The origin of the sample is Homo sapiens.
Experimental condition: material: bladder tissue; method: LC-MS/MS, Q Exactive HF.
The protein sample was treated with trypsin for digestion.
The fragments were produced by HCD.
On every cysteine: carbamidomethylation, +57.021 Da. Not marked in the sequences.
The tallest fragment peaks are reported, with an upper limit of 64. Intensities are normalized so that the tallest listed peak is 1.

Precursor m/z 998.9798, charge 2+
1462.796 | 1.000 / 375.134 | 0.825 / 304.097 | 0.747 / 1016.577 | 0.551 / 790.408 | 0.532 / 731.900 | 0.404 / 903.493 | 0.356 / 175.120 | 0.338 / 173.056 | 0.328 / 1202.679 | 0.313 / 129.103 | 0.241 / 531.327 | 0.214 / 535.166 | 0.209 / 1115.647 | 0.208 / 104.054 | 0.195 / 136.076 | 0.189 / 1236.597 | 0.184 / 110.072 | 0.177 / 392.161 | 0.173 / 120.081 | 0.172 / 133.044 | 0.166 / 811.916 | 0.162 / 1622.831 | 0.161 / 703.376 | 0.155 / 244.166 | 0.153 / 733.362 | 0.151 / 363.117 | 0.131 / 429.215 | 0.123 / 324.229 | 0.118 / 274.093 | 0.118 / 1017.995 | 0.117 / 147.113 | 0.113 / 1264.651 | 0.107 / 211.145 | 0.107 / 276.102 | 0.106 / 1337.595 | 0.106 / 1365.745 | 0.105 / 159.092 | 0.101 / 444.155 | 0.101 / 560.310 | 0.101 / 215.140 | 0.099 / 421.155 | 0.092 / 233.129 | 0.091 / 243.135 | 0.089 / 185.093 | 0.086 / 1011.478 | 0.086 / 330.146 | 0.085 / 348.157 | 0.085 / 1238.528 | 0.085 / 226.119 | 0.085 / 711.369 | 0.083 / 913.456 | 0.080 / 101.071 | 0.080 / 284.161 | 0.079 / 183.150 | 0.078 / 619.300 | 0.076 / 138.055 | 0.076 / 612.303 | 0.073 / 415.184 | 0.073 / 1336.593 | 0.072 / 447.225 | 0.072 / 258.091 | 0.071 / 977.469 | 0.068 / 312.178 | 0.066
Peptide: [Carbamyl]-EMACPYSVLISGDIKDR - 0.99
Calculated monoisotopic mass: 1995.9394 Da
Mass error: +2.8 ppm
Intensity explained: 67%
Bond coverage: 13 of 16
Source protein: Protein FAM98B (FAM98B, Q52LJ0)
Organism: Homo sapiens
Residues whose order the peaks leave open: G12-D13, I14-D16
Matched peaks:
- imm. M, 104.054
- imm. C(cam), 133.044
- imm. Y, 136.076
- b1, 173.056
- y1, 175.120
- int(CP), 258.091
- a2, 276.102
- b2, 304.097
- int(PYS-H2O), 330.146
- int(PYS), 348.157
- int(MAC), 363.117
- b3, 375.134
- int(CPY), 421.155
- int(PYSV), 447.225
- y4, 531.327
- b4, 535.166
- int(PYSVL), 560.310
- y6, 703.376
- y13^2, 731.900
- y7, 790.408
- y14^2, 811.916
- y8, 903.493
- y9, 1016.577
- y10, 1115.647
- y11, 1202.679
- y12, 1365.745
- y13, 1462.796
- y14, 1622.831